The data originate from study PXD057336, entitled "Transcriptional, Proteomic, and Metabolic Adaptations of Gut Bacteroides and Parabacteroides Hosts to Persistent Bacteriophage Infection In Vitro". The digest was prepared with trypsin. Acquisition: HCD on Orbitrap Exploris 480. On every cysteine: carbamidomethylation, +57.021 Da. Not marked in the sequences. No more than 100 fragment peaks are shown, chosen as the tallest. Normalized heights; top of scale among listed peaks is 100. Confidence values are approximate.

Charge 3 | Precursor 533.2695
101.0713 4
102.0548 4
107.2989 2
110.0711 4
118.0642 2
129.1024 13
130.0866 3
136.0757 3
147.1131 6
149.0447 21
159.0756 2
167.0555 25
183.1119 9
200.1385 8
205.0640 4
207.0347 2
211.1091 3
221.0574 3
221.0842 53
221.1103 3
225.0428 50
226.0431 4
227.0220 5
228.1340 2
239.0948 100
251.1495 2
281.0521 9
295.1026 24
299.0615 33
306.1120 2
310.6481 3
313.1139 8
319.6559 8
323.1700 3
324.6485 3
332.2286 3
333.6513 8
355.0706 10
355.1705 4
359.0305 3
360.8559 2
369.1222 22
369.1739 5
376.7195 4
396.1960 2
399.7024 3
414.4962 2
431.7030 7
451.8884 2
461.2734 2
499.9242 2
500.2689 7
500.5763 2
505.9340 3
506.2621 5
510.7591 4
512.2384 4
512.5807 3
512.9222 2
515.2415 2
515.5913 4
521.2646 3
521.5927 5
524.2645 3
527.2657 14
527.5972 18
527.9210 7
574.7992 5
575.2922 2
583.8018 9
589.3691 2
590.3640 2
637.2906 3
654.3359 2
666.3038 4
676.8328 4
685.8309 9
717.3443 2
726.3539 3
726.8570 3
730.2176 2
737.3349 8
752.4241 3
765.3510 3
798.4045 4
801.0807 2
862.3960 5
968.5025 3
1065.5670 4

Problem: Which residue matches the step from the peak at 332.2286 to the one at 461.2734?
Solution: Observed difference: 129.0448. Matching residue: glutamate (E). Residue mass: 129.0426.

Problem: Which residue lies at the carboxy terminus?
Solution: Lysine, i.e. K.

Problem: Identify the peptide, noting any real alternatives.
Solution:
  QVGM[Oxidation]TPSEYKEGKK (0.99)

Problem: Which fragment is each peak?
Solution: precursor-NH3 3+ = 527.5972 | precursor-H2O 3+ = 527.2657 | y1-H2O = 129.1024 | y10 2+ = 583.8018 | y12 2+ = 685.8309 | a2 = 200.1385 | y1 = 147.1131 | y10-H2O 2+ = 574.7992 | y6 2+ = 376.7195 | y12-H2O 2+ = 676.8328 | y9 = 1065.5670 | immonium E = 102.0548 | a1 = 101.0713 | immonium Y = 136.0757 | y8 = 968.5025 | y13-NH3 2+ = 726.8570 | b13 2+ = 726.3539 | y3 = 332.2286 | y6 = 752.4241 | b2-NH3 = 211.1091 | y1-NH3 = 130.0866 | b13-H2O 2+ = 717.3443 | y4 = 461.2734 | y5 = 589.3691 | y10-NH3 2+ = 575.2922 | b2 = 228.1340

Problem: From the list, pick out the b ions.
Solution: b2 and b13.

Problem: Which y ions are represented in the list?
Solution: y1, y3, y4, y5, y6, y8, y9, y10 and y12.

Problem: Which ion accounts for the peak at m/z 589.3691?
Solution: Ion y5 is the peak at m/z 589.3691: the last 5 residues (KEGKK), charge 1+.